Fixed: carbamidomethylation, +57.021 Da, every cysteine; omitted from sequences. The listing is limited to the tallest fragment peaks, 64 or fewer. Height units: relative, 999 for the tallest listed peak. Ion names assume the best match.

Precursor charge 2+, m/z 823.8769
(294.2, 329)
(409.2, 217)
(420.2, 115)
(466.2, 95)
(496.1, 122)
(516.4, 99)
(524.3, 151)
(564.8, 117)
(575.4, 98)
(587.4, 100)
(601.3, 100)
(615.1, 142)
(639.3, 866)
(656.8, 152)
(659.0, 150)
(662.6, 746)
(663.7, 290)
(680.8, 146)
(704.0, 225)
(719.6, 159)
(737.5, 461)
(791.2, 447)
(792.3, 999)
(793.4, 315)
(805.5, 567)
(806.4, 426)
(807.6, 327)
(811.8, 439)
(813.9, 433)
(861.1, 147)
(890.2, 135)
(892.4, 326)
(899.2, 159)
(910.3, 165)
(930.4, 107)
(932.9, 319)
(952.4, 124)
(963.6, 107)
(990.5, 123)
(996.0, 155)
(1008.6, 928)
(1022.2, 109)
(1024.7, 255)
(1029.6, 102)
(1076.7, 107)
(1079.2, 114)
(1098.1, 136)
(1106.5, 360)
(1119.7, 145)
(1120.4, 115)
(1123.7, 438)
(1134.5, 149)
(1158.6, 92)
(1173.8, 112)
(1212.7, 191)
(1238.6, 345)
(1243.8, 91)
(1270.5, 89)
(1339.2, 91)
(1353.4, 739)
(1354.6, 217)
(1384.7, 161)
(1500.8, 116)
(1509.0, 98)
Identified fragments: 294.2 is y2; 409.2 is y3; 737.5 is y6; 1008.6 is y9; 1123.7 is y10; 639.3 is b5; 1024.7 is b9; 1238.6 is b11; 1500.8 is b13; 990.5 is y9-18; 892.4 is b8-18; 524.3 is y4 or b4
Putative peptide: [+27.9949]-HINMDGTINVDDFK (60%); anything else (40%)

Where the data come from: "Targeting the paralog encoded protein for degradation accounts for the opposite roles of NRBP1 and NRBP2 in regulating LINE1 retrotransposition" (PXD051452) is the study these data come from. Sample origin: Homo sapiens. The sample: strain: MCF-7; material: cells; extract: immunoprecipitate, in-gel trypsin digest. Protease used: trypsin. Fragment m/z values are accurate only to about 0.5.